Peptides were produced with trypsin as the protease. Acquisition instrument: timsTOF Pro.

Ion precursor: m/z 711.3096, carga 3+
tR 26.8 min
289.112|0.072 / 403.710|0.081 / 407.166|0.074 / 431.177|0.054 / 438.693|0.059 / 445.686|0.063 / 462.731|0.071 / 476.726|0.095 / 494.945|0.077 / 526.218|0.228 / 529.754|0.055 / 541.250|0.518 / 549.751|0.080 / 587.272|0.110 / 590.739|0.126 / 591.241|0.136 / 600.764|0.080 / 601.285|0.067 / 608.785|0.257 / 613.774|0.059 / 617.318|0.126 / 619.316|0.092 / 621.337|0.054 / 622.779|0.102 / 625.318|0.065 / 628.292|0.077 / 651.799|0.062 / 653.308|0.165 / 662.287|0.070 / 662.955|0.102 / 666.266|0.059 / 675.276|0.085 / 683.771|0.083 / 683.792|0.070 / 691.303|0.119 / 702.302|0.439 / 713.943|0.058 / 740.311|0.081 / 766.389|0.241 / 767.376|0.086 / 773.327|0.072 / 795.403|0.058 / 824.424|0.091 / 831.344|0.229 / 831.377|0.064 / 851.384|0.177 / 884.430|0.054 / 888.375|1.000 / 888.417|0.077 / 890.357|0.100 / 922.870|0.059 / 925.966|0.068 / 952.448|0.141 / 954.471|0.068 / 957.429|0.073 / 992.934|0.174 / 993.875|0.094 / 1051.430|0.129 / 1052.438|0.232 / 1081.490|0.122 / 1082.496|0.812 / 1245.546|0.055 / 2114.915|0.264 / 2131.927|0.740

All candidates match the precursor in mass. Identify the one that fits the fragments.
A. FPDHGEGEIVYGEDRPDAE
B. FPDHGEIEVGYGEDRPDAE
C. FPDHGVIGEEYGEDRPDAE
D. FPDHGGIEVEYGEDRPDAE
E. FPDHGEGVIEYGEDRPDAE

C, that is, FPDHGVIGEEYGEDRPDAE.

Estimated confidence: high
What each peak is:
y4: 431.177
y5: 587.272
y6: 702.302
y7: 831.344
y8: 888.375
y9: 1051.430
y9^2: 526.218
y10^2: 590.739
y12^2: 683.771
y13^2: 740.311
y18^3: 662.287
b6: 653.308
b7: 766.389
b9: 952.448
b9^2: 476.726
b10: 1081.490
b10^2: 541.250
b11^2: 622.779
b14^2: 773.327
b15^2: 851.384
b18^2: 992.934
y7-H2O^2: 407.166
b11-H2O^2: 613.774
parent: 2131.927
int. PDHGVI: 619.316
y10^2+i: 591.241